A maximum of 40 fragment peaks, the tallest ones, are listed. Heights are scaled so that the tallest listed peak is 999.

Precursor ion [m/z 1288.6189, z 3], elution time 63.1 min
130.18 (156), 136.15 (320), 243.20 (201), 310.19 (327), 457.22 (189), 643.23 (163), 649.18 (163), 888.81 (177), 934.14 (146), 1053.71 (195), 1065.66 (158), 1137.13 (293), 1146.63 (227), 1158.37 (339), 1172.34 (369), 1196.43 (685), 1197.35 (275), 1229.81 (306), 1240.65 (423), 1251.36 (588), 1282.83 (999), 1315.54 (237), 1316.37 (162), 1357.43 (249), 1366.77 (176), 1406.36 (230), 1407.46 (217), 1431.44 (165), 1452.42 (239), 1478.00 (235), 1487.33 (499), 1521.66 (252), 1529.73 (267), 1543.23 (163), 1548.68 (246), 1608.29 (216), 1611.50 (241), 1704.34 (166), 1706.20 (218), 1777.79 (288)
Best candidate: YIDQEELNKTKPIWTRN[Deamidated]PDDITQEEYGEFYK [moderate] or YIDQEELN[Deamidated]KTKPIWTRNPDDITQEEYGEFYK [very low] or YIDQEELNKTKPIWTRNPDDITQ[Deamidated]EEYGEFYK [very low]
Same sequence; the site is what is uncertain.
Measured neutral mass: 3862.835 Da
Annotation, assuming the first:
130.18 156 y1-NH3 or b2-H2O++
136.15 320 Imm-Y
243.20 201 none
310.19 327 y2
457.22 189 y3
643.23 163 y5
649.18 163 b5
888.81 177 none
934.14 146 b23+++
1053.71 195 y17++
1065.66 158 none
1137.13 293 none
1146.63 227 y18++
1158.37 339 y28+++
1172.34 369 b19++
1196.43 685 none
1197.35 275 none
1229.81 306 b20++
1240.65 423 none
1251.36 588 y20++
1282.83 999 p-H2O+++
1315.54 237 y21++
1316.37 162 none
1357.43 249 y22-H2O++ or y22-NH3++
1366.77 176 none
1406.36 230 y11
1407.46 217 y11 iso1
1431.44 165 none
1452.42 239 none
1478.00 235 none
1487.33 499 y24++
1521.66 252 y12
1529.73 267 b25++
1543.23 163 none
1548.68 246 none
1608.29 216 y26++
1611.50 241 b26++
1704.34 166 b28++
1706.20 218 none
1777.79 288 b29++

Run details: Sampled organism(s): Xenopus laevis. Recorded for this sample: material: egg extract; extract: biotinylated H3.3 N-terminal tail peptide pull-down, streptavidin beads. The proteins underwent trypsin digestion. These are HCD spectra acquired on Orbitrap Fusion. Fragment masses are of low resolution, good to about 0.5 m/z.